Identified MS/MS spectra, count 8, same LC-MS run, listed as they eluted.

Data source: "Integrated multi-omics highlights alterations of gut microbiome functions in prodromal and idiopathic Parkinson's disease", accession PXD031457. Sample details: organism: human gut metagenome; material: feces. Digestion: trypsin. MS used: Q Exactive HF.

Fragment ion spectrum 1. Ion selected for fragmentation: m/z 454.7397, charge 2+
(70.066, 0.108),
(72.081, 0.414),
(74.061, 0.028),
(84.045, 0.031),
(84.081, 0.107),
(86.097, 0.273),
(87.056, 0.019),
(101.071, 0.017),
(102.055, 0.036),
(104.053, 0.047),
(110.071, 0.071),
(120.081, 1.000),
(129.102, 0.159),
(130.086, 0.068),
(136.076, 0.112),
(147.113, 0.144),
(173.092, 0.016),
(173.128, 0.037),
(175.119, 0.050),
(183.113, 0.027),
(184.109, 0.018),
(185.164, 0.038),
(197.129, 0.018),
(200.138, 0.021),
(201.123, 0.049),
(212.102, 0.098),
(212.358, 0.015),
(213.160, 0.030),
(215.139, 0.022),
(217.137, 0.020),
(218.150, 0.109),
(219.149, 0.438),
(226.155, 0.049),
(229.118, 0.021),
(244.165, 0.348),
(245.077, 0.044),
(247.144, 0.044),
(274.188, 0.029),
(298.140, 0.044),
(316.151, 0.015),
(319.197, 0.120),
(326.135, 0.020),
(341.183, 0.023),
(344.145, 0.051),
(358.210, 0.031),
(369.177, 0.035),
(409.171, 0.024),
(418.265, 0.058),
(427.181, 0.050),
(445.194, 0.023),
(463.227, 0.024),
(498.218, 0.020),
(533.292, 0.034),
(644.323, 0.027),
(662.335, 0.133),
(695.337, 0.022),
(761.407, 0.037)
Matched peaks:
  147.113 y1 +K
  218.150 y2 +A
  319.197 y3 +T
  418.265 y4 +V
  533.292 y5 +D
  662.335 y6 +E
  761.407 y7 +V
  247.144 b2 +FV
  129.102 y1-H2O
  130.086 y1-NH3
  200.138 y2-H2O
  201.123 y2-NH3
  644.323 y6-H2O
  219.149 a2
  173.092 internal-TA
  229.118 internal-VE
  245.077 internal-ED
  298.140 internal-DVT-H2O
  316.151 internal-DVT
  326.135 internal-VED-H2O
  344.145 internal-VED
  445.194 internal-EDVT
  72.081 Imm-V
  74.061 Imm-T
  84.045 Imm-E-H2O
  84.081 Imm-K-NH3
  102.055 Imm-E
  120.081 Imm-F
Likeliest peptide: FVEDVTAK [0.99]
Error: -0.3 ppm; Matched intensity: 66%

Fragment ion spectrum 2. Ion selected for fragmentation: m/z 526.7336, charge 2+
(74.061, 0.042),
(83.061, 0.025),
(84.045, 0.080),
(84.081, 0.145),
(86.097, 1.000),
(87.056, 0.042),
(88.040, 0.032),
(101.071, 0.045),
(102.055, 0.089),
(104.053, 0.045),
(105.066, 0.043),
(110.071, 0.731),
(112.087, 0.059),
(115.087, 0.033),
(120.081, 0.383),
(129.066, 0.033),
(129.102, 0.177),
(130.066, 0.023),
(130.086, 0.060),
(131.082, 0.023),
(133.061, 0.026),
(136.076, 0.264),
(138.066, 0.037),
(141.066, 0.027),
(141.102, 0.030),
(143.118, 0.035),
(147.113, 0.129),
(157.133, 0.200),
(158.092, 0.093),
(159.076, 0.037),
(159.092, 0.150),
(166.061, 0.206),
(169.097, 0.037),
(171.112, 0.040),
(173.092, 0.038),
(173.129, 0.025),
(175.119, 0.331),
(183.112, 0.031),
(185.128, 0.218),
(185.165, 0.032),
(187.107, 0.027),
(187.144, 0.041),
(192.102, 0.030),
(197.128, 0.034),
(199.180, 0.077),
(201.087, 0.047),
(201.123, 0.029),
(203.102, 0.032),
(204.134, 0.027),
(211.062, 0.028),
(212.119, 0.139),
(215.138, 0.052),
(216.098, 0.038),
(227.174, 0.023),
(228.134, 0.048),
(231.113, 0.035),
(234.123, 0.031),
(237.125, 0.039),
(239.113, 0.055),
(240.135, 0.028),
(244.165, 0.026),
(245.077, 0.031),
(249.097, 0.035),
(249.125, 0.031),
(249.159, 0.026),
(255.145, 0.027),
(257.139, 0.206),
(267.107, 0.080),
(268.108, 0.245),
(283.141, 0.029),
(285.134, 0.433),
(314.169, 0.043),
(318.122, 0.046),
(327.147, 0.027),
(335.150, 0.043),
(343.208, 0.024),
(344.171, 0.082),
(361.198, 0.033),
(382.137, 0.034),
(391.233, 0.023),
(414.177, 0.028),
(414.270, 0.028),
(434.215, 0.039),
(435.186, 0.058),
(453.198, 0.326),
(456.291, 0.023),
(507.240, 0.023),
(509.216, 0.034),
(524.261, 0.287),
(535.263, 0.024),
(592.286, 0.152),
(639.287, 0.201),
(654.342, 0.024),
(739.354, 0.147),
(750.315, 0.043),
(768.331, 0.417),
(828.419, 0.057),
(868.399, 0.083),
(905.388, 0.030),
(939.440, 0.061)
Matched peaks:
  175.119 y1 +R
  361.198 y2 +W
  524.261 y3 +Y
  639.287 y4 +D
  768.331 y5 +E
  905.388 y6 +H
  453.198 y6 2+
  285.134 b2 +FH
  414.177 b3 +E
  158.092 y1-NH3
  344.171 y2-NH3
  507.240 y3-NH3
  750.315 y5-H2O
  257.139 a2
  239.113 internal-HE-CO
  245.077 internal-ED
  249.097 internal-HE-H2O
  267.107 internal-HE
  382.137 internal-HED
  84.045 Imm-E-H2O
  88.040 Imm-D
  102.055 Imm-E
  110.071 Imm-H
  112.087 Imm-R-NH3
  120.081 Imm-F
  136.076 Imm-Y
  159.092 Imm-W
Likeliest peptide: FHEDYWR [0.99]
Error: +1.4 ppm; Matched intensity: 48%

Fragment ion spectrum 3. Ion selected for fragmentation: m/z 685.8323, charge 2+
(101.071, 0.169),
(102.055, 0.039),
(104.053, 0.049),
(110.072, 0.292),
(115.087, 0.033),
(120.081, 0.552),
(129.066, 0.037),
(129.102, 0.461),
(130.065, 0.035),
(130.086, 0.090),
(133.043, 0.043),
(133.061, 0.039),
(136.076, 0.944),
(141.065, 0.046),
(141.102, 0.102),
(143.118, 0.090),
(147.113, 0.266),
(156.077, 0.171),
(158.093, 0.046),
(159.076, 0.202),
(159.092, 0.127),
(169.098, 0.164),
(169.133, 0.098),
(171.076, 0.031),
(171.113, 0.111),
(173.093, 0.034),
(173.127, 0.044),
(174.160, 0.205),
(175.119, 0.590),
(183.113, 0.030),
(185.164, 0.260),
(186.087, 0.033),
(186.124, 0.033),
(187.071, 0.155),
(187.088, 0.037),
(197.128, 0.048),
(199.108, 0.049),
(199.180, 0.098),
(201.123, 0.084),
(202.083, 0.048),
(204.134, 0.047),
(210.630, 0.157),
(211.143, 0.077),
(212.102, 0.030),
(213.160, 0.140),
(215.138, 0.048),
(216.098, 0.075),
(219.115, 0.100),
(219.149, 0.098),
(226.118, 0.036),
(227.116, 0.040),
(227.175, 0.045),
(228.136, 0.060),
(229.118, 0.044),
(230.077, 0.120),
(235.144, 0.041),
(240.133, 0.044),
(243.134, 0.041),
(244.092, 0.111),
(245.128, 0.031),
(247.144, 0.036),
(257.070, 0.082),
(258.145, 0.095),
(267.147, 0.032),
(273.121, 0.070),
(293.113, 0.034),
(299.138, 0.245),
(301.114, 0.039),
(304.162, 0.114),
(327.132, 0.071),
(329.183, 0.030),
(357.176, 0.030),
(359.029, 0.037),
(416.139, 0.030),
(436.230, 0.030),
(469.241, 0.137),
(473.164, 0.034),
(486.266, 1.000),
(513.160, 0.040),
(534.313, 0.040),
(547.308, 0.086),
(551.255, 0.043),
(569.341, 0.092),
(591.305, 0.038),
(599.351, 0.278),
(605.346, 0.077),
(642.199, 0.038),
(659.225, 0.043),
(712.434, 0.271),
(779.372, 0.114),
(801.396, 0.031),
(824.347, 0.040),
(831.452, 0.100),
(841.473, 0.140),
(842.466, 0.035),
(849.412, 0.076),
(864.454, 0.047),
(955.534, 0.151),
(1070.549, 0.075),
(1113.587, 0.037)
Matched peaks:
  175.119 y1 +R
  486.266 y4 +PVD
  599.351 y5 +I
  712.434 y6 +I
  841.473 y7 +E
  1070.549 y9 +DN
  187.071 b2 +DA
  301.114 b3 +N
  416.139 b4 +D
  659.225 b6 +NE
  158.093 y1-NH3
  469.241 y4-NH3
  513.160 b5-NH3
  642.199 b6-NH3
  159.076 a2
  273.121 a3
  357.176 internal-NEI
  473.164 internal-NDNE
  102.055 Imm-E
Likeliest peptide: DANDNEIIPVDR [0.99]
Error: +2.0 ppm; Matched intensity: 29%

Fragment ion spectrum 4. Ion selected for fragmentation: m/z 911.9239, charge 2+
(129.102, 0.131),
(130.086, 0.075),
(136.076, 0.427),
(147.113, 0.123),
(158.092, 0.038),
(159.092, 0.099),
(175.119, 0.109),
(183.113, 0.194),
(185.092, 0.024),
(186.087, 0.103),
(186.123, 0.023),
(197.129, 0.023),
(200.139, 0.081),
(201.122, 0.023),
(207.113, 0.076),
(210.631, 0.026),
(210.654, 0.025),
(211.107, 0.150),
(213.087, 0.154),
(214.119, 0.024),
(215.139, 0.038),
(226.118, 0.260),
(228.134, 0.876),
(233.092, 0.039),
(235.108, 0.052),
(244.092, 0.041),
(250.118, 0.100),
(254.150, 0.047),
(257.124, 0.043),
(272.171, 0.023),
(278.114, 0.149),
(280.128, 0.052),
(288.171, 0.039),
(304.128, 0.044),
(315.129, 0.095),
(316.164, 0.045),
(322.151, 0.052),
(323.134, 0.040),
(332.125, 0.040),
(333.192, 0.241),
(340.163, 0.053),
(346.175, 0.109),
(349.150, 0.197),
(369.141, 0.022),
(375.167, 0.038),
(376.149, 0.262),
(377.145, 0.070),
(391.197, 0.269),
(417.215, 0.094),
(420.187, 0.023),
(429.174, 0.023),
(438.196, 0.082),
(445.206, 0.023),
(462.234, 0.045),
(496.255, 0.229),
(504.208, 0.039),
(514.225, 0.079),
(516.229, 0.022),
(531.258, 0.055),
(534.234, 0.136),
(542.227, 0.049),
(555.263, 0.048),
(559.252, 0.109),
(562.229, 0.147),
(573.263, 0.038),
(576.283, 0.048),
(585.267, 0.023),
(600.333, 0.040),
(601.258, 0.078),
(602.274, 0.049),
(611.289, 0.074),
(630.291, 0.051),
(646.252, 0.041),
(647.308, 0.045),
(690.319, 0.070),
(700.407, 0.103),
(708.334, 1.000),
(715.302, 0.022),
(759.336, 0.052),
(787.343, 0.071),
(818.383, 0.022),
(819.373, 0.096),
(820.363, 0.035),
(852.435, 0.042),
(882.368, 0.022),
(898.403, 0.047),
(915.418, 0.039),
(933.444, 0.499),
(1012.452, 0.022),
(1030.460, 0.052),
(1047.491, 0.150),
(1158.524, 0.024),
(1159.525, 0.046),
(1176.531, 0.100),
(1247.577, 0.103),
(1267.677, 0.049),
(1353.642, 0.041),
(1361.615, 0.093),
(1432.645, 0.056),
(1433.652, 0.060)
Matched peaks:
  147.113 y1 +K
  333.192 y2 +W
  496.255 y3 +Y
  708.334 y5 +PD
  933.444 y7 +PQ
  1047.491 y8 +N
  1176.531 y9 +E
  1247.577 y10 +A
  1361.615 y11 +N
  1432.645 y12 +A
  228.134 b2 +LN
  391.197 b3 +Y
  462.234 b4 +A
  576.283 b5 +N
  647.308 b6 +A
  129.102 y1-H2O
  130.086 y1-NH3
  316.164 y2-NH3
  690.319 y5-H2O
  818.383 y6-H2O
  819.373 y6-NH3
  1030.460 y8-NH3
  1158.524 y9-H2O
  211.107 b2-NH3
  445.206 b4-NH3
  559.252 b5-NH3
  630.291 b6-NH3
  759.336 b7-NH3
  200.139 a2
  158.092 internal-AN-CO
  185.092 internal-PD-CO
  186.087 internal-AN
  207.113 internal-YA-CO
  213.087 internal-PD
  226.118 internal-PQ
  235.108 internal-YA
  244.092 internal-EN
  250.118 internal-NY-CO
  257.124 internal-ANA
  278.114 internal-NY
  315.129 internal-NAE
  340.163 internal-NPQ
  349.150 internal-NYA
  376.149 internal-PDY
  420.187 internal-YANA
  429.174 internal-NAEN
  438.196 internal-PQPD
  504.208 internal-QPDY
  562.229 internal-PDYW
  601.258 internal-PQPDY
  787.343 internal-PQPDYW
  136.076 Imm-Y
  159.092 Imm-W
  1433.652 y12 isotope
Likeliest peptide: LNYANAENPQPDYWK [0.99]
Error: +0.6 ppm; Matched intensity: 77%

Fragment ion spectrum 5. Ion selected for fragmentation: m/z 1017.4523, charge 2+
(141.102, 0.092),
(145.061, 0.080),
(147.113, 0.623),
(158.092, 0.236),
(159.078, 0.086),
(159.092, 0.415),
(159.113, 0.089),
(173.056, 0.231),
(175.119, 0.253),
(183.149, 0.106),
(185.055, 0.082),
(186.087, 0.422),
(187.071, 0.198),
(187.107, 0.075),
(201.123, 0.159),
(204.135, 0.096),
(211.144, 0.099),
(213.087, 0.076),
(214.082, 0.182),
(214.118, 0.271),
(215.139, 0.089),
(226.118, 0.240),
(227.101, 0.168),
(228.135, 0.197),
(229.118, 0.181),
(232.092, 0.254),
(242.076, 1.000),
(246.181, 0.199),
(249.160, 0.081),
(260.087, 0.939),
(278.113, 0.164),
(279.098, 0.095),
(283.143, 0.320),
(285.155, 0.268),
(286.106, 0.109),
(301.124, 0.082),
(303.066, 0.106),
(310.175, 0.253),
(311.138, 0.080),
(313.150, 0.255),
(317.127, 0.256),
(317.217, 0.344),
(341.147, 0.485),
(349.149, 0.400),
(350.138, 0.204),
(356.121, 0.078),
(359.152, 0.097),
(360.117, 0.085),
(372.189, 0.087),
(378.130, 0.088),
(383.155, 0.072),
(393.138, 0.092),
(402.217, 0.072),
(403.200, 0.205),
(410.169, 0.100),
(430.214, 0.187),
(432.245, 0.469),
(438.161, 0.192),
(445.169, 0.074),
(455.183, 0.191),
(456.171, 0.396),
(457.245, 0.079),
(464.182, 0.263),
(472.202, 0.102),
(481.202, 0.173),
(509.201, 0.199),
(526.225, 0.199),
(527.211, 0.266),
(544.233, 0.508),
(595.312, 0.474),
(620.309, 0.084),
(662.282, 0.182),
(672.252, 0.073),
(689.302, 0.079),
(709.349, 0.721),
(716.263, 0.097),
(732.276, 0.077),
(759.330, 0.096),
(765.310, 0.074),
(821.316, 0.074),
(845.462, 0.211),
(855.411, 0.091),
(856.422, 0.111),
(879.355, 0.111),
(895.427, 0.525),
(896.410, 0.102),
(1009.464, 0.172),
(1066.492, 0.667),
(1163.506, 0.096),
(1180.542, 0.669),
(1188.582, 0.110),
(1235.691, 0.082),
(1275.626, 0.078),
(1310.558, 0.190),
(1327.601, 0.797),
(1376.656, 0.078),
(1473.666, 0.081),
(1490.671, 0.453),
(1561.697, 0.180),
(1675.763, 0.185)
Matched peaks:
  147.113 y1 +K
  246.181 y2 +V
  317.217 y3 +A
  432.245 y4 +D
  595.312 y5 +Y
  709.349 y6 +N
  895.427 y7 +W
  1009.464 y8 +N
  1066.492 y9 +G
  1180.542 y10 +N
  1327.601 y11 +F
  1490.671 y12 +Y
  1561.697 y13 +A
  1675.763 y14 +N
  173.056 b2 +DG
  260.087 b3 +S
  359.152 b4 +V
  544.233 b6 +NA
  1163.506 y10-NH3
  1310.558 y11-NH3
  1473.666 y12-NH3
  242.076 b3-H2O
  341.147 b4-H2O
  455.183 b5-H2O
  456.171 b5-NH3
  526.225 b6-H2O
  527.211 b6-NH3
  145.061 a2
  232.092 a3
  158.092 internal-NA-CO
  159.113 internal-SV-CO
  186.087 internal-NA
  187.071 internal-DA
  187.107 internal-SV
  214.118 internal-VN
  278.113 internal-NY
  279.098 internal-YD
  283.143 internal-YF-CO
  285.155 internal-VNA
  311.138 internal-YF
  349.149 internal-NAY
  372.189 internal-SVNA
  393.138 internal-NYD
  159.092 Imm-W
Likeliest peptide: DGSVNAYFNGNWNYDAVK [0.99]
Error: -0.7 ppm; Matched intensity: 67%

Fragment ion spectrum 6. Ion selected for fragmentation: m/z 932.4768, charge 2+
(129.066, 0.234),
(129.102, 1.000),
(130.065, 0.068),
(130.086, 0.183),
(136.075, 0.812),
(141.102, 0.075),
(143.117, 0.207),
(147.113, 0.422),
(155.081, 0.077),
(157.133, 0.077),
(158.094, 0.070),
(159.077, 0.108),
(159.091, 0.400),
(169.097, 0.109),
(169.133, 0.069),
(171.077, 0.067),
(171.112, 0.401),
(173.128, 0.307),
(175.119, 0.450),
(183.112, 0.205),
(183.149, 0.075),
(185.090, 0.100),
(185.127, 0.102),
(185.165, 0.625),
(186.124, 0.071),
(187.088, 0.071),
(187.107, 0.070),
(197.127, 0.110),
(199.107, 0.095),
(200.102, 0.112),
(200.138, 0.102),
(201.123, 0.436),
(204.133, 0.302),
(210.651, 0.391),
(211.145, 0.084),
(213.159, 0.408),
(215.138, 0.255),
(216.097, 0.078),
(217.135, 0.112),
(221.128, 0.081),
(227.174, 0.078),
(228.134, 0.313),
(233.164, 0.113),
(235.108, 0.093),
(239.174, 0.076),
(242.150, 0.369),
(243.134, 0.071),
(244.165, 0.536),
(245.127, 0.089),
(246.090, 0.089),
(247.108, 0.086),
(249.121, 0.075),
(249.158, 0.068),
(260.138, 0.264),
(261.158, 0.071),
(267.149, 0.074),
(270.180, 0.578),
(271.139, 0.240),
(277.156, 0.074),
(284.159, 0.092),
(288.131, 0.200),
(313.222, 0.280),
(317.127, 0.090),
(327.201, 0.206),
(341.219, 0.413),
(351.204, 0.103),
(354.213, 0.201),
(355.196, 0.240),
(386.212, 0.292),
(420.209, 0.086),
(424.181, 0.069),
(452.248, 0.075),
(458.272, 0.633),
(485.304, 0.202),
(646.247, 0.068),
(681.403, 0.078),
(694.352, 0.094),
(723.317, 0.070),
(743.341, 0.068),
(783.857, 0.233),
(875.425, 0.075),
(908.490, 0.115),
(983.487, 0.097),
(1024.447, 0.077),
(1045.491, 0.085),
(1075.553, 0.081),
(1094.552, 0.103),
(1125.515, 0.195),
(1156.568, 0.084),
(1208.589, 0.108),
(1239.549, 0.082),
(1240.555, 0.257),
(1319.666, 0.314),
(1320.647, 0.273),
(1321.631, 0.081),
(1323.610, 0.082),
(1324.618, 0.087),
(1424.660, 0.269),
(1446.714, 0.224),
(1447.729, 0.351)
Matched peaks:
  147.113 y1 +K
  244.165 y2 +P
  485.304 y4 +IQ
  908.490 y7 +FFE
  1094.552 y9 +GE
  1208.589 y10 +N
  1323.610 y11 +D
  1424.660 y12 +T
  213.159 b2 +VI
  270.180 b3 +G
  341.219 b4 +A
  129.102 y1-H2O
  130.086 y1-NH3
  354.213 y3-H2O
  355.196 y3-NH3
  185.165 a2
  313.222 a4
  228.134 internal-GAV
  242.150 internal-IGA
  1324.618 y11 isotope
Likeliest peptide: VIGAVTDNGEFFEIQPK [0.99]
Error: -1.3 ppm; Matched intensity: 34%

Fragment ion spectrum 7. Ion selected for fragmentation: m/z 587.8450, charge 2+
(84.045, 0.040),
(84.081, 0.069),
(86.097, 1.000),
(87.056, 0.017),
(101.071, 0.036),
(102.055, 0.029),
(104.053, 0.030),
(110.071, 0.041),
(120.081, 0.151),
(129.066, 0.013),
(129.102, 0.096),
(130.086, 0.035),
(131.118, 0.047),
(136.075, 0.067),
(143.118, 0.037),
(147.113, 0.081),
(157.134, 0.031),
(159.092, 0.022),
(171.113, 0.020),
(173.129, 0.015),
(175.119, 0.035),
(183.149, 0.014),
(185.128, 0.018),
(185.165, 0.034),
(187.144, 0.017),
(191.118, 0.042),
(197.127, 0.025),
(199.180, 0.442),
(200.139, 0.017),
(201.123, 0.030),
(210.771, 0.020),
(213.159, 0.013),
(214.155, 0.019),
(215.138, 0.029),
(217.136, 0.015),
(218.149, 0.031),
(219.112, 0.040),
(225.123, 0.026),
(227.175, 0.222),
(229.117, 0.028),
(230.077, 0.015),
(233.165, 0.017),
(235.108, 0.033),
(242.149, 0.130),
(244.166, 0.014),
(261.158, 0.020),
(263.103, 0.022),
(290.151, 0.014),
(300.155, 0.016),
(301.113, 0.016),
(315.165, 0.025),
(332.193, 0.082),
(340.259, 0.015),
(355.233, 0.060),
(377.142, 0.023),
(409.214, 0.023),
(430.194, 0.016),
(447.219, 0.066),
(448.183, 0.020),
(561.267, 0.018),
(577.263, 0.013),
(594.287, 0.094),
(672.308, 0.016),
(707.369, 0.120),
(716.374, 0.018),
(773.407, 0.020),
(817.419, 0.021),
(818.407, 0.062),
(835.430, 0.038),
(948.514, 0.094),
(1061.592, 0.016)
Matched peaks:
  147.113 y1 +K
  218.149 y2 +A
  332.193 y3 +N
  447.219 y4 +D
  594.287 y5 +F
  707.369 y6 +L
  835.430 y7 +Q
  948.514 y8 +L
  1061.592 y9 +I
  227.175 b2 +II
  340.259 b3 +L
  129.102 y1-H2O
  130.086 y1-NH3
  200.139 y2-H2O
  201.123 y2-NH3
  315.165 y3-NH3
  430.194 y4-NH3
  577.263 y5-NH3
  817.419 y7-H2O
  818.407 y7-NH3
  409.214 y7-H2O 2+
  199.180 a2
  214.155 internal-LQ-CO
  230.077 internal-DN
  233.165 internal-LF-CO
  235.108 internal-FD-CO
  242.149 internal-LQ
  261.158 internal-LF
  263.103 internal-FD
  301.113 internal-DNA
  355.233 internal-ILQ
  377.142 internal-FDN
  448.183 internal-FDNA
  84.045 Imm-Q-NH3
  84.081 Imm-K-NH3
  86.097 Imm-L/I
  87.056 Imm-N
  101.071 Imm-Q
  120.081 Imm-F
Likeliest peptide: IILQLFDNAK [0.99]
Error: -0.3 ppm; Matched intensity: 80%

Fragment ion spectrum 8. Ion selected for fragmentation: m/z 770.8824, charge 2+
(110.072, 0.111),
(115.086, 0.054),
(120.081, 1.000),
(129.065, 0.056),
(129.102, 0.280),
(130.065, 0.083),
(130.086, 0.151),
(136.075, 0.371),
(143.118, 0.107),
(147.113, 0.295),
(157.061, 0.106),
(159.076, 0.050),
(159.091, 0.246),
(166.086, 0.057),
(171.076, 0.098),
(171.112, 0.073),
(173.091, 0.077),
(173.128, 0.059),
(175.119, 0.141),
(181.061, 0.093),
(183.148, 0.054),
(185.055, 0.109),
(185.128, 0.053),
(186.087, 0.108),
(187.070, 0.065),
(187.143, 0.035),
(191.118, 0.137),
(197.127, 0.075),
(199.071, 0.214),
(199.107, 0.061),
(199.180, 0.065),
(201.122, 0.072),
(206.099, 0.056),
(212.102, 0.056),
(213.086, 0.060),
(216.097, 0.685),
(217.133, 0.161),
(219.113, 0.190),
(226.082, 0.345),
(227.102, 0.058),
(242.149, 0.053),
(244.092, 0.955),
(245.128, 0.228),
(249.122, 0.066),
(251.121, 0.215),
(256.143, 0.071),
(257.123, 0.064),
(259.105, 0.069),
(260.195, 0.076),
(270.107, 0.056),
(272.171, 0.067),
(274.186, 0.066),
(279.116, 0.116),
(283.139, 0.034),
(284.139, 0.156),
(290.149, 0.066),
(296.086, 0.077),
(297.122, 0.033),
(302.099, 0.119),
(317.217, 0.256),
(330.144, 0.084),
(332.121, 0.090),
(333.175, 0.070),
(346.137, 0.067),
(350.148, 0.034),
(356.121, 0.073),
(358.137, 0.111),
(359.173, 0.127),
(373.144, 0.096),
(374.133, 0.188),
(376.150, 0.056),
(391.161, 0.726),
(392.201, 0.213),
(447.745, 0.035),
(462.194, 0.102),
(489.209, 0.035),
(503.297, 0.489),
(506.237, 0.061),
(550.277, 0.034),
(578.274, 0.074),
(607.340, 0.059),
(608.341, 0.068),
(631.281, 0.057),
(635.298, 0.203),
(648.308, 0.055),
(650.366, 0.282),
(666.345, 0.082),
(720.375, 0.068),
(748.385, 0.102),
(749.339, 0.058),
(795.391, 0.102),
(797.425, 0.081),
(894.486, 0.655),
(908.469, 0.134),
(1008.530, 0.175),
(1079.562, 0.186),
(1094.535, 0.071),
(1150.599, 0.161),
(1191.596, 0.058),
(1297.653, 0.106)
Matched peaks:
  147.113 y1 +K
  260.195 y2 +I
  317.217 y3 +G
  503.297 y4 +W
  650.366 y5 +F
  797.425 y6 +F
  894.486 y7 +P
  447.745 y7 2+
  1008.530 y8 +N
  1079.562 y9 +A
  1150.599 y10 +A
  1297.653 y11 +F
  244.092 b2 +NE
  391.161 b3 +F
  462.194 b4 +A
  129.102 y1-H2O
  130.086 y1-NH3
  226.082 b2-H2O
  373.144 b3-H2O
  374.133 b3-NH3
  216.097 a2
  143.118 internal-GI-CO
  171.112 internal-GI
  186.087 internal-AN
  191.118 internal-FA-CO
  212.102 internal-NP
  217.133 internal-PF-CO
  219.113 internal-FA
  245.128 internal-PF
  257.123 internal-AAN
  283.139 internal-ANP
  290.149 internal-FAA
  506.237 internal-NPFF
  578.274 internal-PFFW
  635.298 internal-PFFWG
  120.081 Imm-F
  159.091 Imm-W
Likeliest peptide: NEFAANPFFWGIK [0.99]
Error: -0.5 ppm; Matched intensity: 63%